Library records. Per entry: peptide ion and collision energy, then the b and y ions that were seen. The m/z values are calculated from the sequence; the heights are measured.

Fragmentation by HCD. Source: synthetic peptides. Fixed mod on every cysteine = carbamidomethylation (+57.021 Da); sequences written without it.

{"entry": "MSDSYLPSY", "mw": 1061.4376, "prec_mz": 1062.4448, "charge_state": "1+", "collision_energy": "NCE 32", "peaks": {"697.286": [3, "b6"],"584.202": [14, "b5"],"479.250": [16, "y4"],"421.139": [21, "b4"],"366.166": [100, "y3"],"334.107": [19, "b3"],"269.113": [37, "y2"],"219.080": [11, "b2"],"182.081": [6, "y1"]}}

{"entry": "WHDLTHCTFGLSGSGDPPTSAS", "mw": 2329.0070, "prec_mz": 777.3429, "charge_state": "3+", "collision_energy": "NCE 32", "peaks": {"1771.749": [12, "b16"],"1368.615": [27, "b11"],"1255.531": [16, "b10"],"1051.441": [19, "b8"],"934.905": [15, "b17++"],"886.378": [76, "b16++"],"756.838": [12, "b13++"],"728.327": [32, "b12++"],"684.811": [31, "b11++"],"628.269": [58, "b10++"],"599.759": [13, "b9++"],"559.272": [100, "y6"],"552.257": [13, "b4"],"526.224": [12, "b8++"],"439.172": [13, "b3"],"324.146": [64, "b2"],"177.087": [15, "y2"],"106.050": [5, "y1"]}}

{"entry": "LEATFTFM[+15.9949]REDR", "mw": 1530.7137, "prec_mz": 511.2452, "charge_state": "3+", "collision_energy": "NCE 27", "peaks": {"1117.510": [1, "y8"],"709.822": [32, "y11++"],"663.335": [1, "b6"],"645.301": [100, "y10++"],"609.782": [18, "y9++"],"559.258": [9, "y8++"],"557.273": [1, "b9++"],"485.724": [3, "y7++"],"435.200": [1, "y6++"],"419.188": [1, "y3"],"415.219": [1, "b4"],"361.666": [1, "y5++"],"314.171": [2, "b3"],"290.146": [3, "y2"],"288.148": [1, "y4++"],"243.134": [24, "b2"],"175.119": [4, "y1"]}}

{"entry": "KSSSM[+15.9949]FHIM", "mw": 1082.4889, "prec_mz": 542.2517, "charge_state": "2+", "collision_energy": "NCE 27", "peaks": {"955.401": [39, "y8"],"934.445": [1, "b8"],"868.369": [18, "y7"],"821.361": [52, "b7"],"781.337": [4, "y6"],"684.302": [6, "b6"],"547.270": [5, "y4"],"467.726": [54, "b8++"],"411.184": [100, "b7++"],"400.201": [9, "y3"],"263.142": [27, "y2"],"216.134": [6, "b2"],"150.058": [6, "y1"]}}

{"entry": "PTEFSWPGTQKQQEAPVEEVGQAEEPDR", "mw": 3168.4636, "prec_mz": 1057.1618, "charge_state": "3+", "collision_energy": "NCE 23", "peaks": {"1782.814": [2, "y16"],"1715.802": [10, "b15"],"1654.755": [3, "y15"],"1644.765": [3, "b14"],"1525.713": [9, "y14"],"1515.723": [1, "b13"],"1486.189": [7, "y26++"],"1454.676": [49, "y13"],"1387.664": [3, "b12"],"1357.623": [4, "y12"],"1348.133": [13, "y24++"],"1327.622": [4, "b24++"],"1304.617": [14, "y23++"],"1263.101": [4, "b23++"],"1258.555": [18, "y11"],"1227.582": [5, "b22++"],"1211.578": [100, "y22++"],"1163.553": [9, "b21++"],"1135.042": [16, "b20++"],"1134.541": [2, "y20++"],"1131.510": [4, "b10"],"1129.512": [14, "y10"],"1085.508": [12, "b19++"],"1084.017": [3, "y19++"],"1020.987": [10, "b18++"],"1019.987": [5, "y18++"],"1003.452": [3, "b9"],"1000.469": [18, "y9"],"956.465": [13, "b17++"],"955.940": [2, "y17++"],"906.931": [4, "b16++"],"902.404": [17, "b8"],"901.401": [50, "y8"],"891.911": [1, "y16++"],"858.405": [40, "b15++"],"845.383": [7, "b7"],"844.380": [14, "y7"],"822.886": [14, "b14++"],"763.360": [13, "y14++"],"758.365": [7, "b13++"],"748.330": [47, "b6"],"727.842": [46, "y13++"],"716.321": [17, "y6"],"694.336": [3, "b12++"],"645.284": [13, "y5"],"629.781": [2, "y11++"],"562.251": [16, "b5"],"516.241": [16, "y4"],"500.738": [1, "y9++"],"475.219": [17, "b4"],"387.199": [27, "y3"],"328.150": [15, "b3"],"199.108": [9, "b2"],"175.119": [11, "y1"]}}

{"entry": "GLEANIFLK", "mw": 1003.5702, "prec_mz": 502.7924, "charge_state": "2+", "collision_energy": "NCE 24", "peaks": {"858.472": [1, "b8"],"834.472": [100, "y7"],"745.388": [1, "b7"],"705.429": [51, "y6"],"634.392": [17, "y5"],"598.320": [1, "b6"],"520.349": [5, "y4"],"485.235": [1, "b5"],"474.282": [3, "y8++"],"417.740": [4, "y7++"],"407.265": [22, "y3"],"371.193": [2, "b4"],"353.218": [1, "y6++"],"317.700": [1, "y5++"],"300.155": [10, "b3"],"260.197": [9, "y2"],"171.113": [45, "b2"],"147.113": [11, "y1"]}}

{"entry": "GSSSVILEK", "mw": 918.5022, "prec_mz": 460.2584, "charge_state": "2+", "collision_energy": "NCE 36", "peaks": {"775.456": [29, "y7"],"688.424": [40, "y6"],"601.392": [42, "y5"],"502.324": [94, "y4"],"389.239": [100, "y3"],"388.232": [5, "y7++"],"301.200": [5, "y5++"],"276.155": [69, "y2"],"147.113": [59, "y1"],"145.061": [40, "b2"]}}

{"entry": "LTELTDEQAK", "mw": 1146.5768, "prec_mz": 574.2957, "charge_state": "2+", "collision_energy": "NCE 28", "peaks": {"1034.500": [30, "y9"],"933.452": [100, "y8"],"804.410": [72, "y7"],"802.383": [9, "b7"],"691.326": [85, "y6"],"673.340": [6, "b6"],"590.278": [36, "y5"],"558.313": [5, "b5"],"517.754": [17, "y9++"],"475.251": [11, "y4"],"467.230": [8, "y8++"],"457.266": [10, "b4"],"346.208": [6, "y3"],"346.167": [4, "y6++"],"344.182": [27, "b3"],"218.150": [4, "y2"],"215.139": [67, "b2"],"147.113": [20, "y1"]}}

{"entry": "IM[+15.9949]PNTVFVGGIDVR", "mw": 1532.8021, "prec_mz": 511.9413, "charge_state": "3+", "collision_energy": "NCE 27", "peaks": {"862.478": [16, "y8"],"819.407": [7, "b7"],"715.410": [24, "y7"],"672.339": [3, "b6"],"616.341": [100, "y6"],"559.320": [17, "y5"],"502.298": [3, "y4"],"389.214": [7, "y3"],"358.208": [4, "y7++"],"274.187": [25, "y2"],"261.127": [7, "b2"],"251.653": [1, "y4++"],"175.119": [3, "y1"]}}